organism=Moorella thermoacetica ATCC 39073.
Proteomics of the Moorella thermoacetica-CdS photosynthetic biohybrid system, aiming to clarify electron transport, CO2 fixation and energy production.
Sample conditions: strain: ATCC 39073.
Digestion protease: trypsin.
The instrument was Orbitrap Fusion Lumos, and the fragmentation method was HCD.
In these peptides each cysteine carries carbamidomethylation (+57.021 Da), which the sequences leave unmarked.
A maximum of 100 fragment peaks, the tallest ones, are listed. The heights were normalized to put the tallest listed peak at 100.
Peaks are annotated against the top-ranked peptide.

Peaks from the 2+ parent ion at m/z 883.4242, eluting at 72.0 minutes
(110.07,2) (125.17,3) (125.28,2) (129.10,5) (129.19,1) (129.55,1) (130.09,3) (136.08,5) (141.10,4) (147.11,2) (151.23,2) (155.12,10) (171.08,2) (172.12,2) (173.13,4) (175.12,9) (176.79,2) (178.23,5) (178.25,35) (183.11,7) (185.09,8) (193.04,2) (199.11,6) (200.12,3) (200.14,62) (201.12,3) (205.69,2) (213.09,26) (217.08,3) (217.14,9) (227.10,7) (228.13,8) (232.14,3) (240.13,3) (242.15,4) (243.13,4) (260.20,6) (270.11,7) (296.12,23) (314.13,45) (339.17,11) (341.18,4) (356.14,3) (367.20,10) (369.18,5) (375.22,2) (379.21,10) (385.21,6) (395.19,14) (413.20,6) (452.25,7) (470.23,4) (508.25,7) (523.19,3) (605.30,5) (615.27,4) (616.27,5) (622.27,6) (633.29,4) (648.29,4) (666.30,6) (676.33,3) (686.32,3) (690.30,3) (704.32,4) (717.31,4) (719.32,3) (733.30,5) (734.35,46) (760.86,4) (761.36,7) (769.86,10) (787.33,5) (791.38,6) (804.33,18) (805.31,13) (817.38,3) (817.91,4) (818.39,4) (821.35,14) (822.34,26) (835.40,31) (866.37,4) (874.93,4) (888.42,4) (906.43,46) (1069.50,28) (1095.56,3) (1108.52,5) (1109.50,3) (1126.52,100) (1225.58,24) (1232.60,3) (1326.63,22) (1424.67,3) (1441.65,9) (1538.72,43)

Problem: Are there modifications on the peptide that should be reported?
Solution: No reportable modification.

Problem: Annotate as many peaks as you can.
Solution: 1126.52 (y10) | 200.14 (a2) | 906.43 (y8) | 734.35 (y6) | 314.13 (int PDT) | 1538.72 (y14) | 835.40 (y7) | 1069.50 (y9) | 213.09 (int PD) | 1225.58 (y11) | 296.12 (int PDT-H2O) | 1326.63 (y12) | 769.86 (y14^2+) | 379.21 (y3) | 1441.65 (y13) | 175.12 (y1) | 228.13 (b2) | 185.09 (int PD-CO) | 508.25 (y4) | 183.11 (int TV-H2O) | 227.10 (int PE) | 761.36 (y14-H2O^2+ iso1) | 413.20 (int PDTV) | 199.11 (int TP) | 136.08 (Y immonium) | 470.23 (int PDTVG) | 888.42 (y8-H2O) | 633.29 (int PDTVGY) | 173.13 (int TV-CO) | 760.86 (y14-H2O^2+) | 232.14 (y2) | 817.38 (y7-H2O) | 1109.50 (y10-NH3) | 356.14 (int PEE) | 201.12 (int TV) | 217.08 (int DT)

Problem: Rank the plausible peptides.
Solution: NIPDTVGYATPEEFGR
Probability correct: 0.99
Also possible: -